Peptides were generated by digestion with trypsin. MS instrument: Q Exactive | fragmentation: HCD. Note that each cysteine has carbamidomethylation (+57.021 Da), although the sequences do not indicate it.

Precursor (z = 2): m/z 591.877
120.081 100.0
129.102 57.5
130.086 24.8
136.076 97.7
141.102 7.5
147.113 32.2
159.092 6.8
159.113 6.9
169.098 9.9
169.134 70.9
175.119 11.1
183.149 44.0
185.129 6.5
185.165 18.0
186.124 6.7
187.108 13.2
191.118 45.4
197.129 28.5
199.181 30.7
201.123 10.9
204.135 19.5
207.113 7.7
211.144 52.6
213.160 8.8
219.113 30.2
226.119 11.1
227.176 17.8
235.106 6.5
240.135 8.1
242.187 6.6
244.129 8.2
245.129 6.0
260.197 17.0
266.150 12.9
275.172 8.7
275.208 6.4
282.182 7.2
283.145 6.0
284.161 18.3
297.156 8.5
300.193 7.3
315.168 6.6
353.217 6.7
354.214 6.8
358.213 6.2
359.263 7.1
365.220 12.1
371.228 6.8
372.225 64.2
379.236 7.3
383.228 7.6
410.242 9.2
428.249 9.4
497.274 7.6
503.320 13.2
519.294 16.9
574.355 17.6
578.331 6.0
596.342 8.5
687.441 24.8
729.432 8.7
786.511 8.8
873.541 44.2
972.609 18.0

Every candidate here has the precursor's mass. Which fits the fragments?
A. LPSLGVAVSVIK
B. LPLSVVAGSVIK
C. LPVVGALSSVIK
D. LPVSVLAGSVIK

LPVSVLAGSVIK, choice D.

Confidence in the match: secure
Peak annotations: y1-H2O = 129.102 | b2 = 211.144 | y9 = 873.541 | a2 = 183.149 | y1 = 147.113 | y1-NH3 = 130.086 | y7 = 687.441 | int. PVS = 284.161 | y10 = 972.609 | y6 = 574.355 | y2 = 260.197 | y5 = 503.320 | int. PVS-H2O = 266.150 | int. GSV-H2O = 226.119 | y8 = 786.511 | int. GSV = 244.129 | int. PVSV = 383.228 | int. SVL = 300.193 | b4-H2O = 379.236 | int. SVL-H2O = 282.182 | y3 = 359.263 | int. SVLA = 371.228 | int. AGSV = 315.168 | y2-H2O = 242.187